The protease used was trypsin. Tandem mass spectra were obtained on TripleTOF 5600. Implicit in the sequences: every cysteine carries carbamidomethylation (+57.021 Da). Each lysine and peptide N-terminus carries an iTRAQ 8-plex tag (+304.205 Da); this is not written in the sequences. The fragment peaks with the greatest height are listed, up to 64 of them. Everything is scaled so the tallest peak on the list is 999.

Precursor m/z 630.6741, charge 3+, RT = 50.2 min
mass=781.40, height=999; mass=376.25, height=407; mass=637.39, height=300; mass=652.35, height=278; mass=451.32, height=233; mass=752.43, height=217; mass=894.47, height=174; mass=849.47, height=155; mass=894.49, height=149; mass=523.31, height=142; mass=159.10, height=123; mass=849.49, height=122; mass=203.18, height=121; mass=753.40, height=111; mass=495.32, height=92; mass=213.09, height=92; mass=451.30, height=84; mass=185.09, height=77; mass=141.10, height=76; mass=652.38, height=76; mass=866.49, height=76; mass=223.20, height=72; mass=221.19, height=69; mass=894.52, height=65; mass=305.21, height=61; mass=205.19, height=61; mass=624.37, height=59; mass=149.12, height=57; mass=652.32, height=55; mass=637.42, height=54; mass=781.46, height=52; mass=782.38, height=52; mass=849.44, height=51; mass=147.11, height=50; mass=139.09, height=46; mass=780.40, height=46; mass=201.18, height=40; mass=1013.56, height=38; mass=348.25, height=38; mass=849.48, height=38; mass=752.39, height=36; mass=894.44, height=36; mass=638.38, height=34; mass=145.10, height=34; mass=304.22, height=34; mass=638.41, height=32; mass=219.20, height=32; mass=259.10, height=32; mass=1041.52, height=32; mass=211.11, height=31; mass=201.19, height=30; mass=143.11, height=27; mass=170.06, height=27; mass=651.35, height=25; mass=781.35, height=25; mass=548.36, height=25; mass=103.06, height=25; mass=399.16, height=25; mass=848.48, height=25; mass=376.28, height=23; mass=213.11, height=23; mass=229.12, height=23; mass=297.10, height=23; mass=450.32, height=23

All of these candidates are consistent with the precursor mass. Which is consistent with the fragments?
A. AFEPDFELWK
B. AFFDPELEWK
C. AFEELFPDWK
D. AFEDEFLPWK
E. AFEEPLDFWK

C = AFEELFPDWK. Ion types: b and y; matched: 5 for A, 4 for B, 9 for C, 5 for D and 6 for E.

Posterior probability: 99%
Identified fragments:
185.09	int PD-CO
213.09	int PD
348.25	a1
376.25	b1
399.16	int PDW
451.32	y1
495.32	a2
523.31	b2
624.37	a3
637.39	y2
652.35	b3
752.43	y3
781.40	b4
849.48	y4
866.49	a5
894.49	b5